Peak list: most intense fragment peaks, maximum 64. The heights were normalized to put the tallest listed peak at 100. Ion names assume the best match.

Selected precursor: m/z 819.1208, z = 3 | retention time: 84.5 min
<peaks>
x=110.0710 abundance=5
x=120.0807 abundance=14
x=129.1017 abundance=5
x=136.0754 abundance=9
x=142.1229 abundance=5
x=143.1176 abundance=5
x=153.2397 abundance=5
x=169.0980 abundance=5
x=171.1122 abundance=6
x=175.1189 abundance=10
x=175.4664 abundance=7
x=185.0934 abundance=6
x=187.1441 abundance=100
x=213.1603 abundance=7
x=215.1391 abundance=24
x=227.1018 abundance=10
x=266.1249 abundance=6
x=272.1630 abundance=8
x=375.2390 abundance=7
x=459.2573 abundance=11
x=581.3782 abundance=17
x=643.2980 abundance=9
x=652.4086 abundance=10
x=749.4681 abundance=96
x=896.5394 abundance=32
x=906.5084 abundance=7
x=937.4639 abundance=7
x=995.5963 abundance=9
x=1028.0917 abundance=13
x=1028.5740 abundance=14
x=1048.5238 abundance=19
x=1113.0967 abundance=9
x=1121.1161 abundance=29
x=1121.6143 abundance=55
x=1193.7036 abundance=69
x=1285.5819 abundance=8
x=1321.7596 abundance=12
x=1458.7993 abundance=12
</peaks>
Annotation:
- 110.07: imm H
- 120.08: imm F
- 143.12: int IG-CO
- 169.10: int PA
- 171.11: int IG
- 175.12: y1
- 187.14: a2
- 213.16: int VL
- 215.14: b2
- 266.12: int QH
- 272.16: b3
- 375.24: y7^2+
- 581.38: y5
- 652.41: y6
- 749.47: y7
- 896.54: y8
- 995.60: y9
- 1028.09: y19^2+
- 1121.12: y21^2+
- 1121.61: y21^2+ 13C
- 1193.70: y11
- 1321.76: y12
- 1458.80: y13
Potential peptides: {"TIGEGGIQLQHQPTVFPAPPVLR": "almost certain"}
Chemical formula: C112H179N31O31
Bonds covered: 12 of 22
Protein match: subtilisin (SUB2, A0A125YTZ4)
Taxon: Toxoplasma gondii
Neutral mass: 2454.341 Da
Residues the ladder does not order: T1-I2, G5-Q10, P13-T14, P19-L22

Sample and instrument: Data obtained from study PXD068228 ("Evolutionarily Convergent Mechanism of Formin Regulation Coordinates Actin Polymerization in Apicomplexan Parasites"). Derived from Toxoplasma gondii ME49. The sample: strain: ME49; extract: in-gel tryptic digest. The protein sample was treated with trypsin for digestion. Which instrument? Orbitrap Eclipse.